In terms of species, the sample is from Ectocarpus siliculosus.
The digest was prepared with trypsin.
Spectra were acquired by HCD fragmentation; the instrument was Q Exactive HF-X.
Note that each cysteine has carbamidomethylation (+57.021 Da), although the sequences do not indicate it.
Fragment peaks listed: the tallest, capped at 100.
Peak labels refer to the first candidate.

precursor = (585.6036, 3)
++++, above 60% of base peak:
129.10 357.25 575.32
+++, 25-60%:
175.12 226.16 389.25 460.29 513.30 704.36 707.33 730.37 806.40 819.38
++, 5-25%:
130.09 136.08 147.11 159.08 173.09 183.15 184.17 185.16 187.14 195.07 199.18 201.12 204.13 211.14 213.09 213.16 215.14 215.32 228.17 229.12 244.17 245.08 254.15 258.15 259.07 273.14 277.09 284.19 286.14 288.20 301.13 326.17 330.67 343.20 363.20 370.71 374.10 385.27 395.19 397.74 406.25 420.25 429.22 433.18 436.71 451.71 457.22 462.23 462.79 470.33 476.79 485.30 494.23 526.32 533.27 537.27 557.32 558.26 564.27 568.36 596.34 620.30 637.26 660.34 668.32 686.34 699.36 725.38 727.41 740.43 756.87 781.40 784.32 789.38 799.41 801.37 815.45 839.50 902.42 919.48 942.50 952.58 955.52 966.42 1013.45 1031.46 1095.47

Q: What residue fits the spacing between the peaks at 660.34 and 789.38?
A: The gap is 129.04, which matches glutamate (E), residue mass 129.04.

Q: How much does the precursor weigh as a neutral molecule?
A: A neutral mass of 1753.789 Da follows from (m/z − 1.00728) × 3.

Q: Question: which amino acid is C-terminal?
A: Arginine (R)

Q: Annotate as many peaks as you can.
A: 175.12 is y1; 288.20 is y2; 389.25 is y3; 460.29 is y4; 575.32 is y5; 704.36 is y6; 819.38 is y7; 966.42 is y8; 1095.47 is y9; 228.17 is b2; 343.20 is b3; 513.30 is b5; 660.34 is b6; 330.67 is b6²⁺; 789.38 is b7; 395.19 is b7²⁺; 801.37 is y7-H2O; 902.42 is y8-CH4SO; 1031.46 is y9-CH4SO; 211.14 is b2-NH3; 326.17 is b3-NH3; 596.34 is b6-CH4SO; 725.38 is b7-CH4SO; 564.27 is precursor-CH4SO³⁺; 286.14 is int(DGL); 433.18 is int(DGLM(+15.99))

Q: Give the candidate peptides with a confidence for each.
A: KVDGLM(+15.99)EM(+15.99)DEDATIR
Confidence in the match: 99%
Also possible: -

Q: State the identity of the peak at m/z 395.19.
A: That's b7²⁺ at m/z 395.19, in other words the first 7 residues (KVDGLME), charge 2+.

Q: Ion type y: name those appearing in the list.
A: y1, y2, y3, y4, y5, y6, y7, y8 and y9.